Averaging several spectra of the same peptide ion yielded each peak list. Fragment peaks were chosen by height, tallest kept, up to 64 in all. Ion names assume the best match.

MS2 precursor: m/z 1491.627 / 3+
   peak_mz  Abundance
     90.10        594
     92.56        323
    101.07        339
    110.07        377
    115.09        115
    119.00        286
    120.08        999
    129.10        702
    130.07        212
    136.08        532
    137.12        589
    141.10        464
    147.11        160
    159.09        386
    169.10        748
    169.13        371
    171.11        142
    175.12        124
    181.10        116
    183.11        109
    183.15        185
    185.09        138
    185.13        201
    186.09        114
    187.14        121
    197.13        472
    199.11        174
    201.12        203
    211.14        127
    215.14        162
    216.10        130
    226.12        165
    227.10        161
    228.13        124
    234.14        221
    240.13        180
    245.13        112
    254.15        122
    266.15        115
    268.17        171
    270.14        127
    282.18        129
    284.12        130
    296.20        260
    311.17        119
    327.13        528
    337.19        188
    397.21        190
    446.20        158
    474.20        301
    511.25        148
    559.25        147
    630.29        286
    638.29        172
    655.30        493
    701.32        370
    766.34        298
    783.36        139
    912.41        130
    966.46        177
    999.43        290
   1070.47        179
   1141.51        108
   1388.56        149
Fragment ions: y1 +K = 147.11, y2 +S = 234.14, y3 +Y = 397.21, y3++ = 199.11, y4 +N = 511.25, y6 +GS = 655.30, y7 +Q = 783.36, y8 +E = 912.41, y9 +S = 999.43, y10 +A = 1070.47, y11 +A = 1141.51, y13 +SC(cam) = 1388.56, b6 = 638.29, b7 +Q = 766.34, b9 +TV = 966.46, y1-H2O = 129.10, b2-NH3 = 183.11, immonium Q = 101.07, immonium H = 110.07, immonium F = 120.08, immonium Y = 136.08, immonium W = 159.09
Call: AKDGEHQTVMMGWTGDN(deam)GDPDN(deam)FFATLFSC(cam)AASEQGSNYSK (probable, 90%)
PTMs: deamidation on N17, deamidation on N22 and carbamidomethylation on C30 | Elemental formula: C190H274N50O70S3 | Calculated mass: 4471.8580 Da | Cleavages seen: 14 of 40 | Protein: Dipeptide-binding protein (dppA, P23847) | Position in protein: 421-461 | Order not shown by the fragments: A1-H6, T8-V9, M10-F28, S29-C30, G36-S37

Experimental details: The biological material was derived from Escherichia coli. Peptide fragmentation: HCD.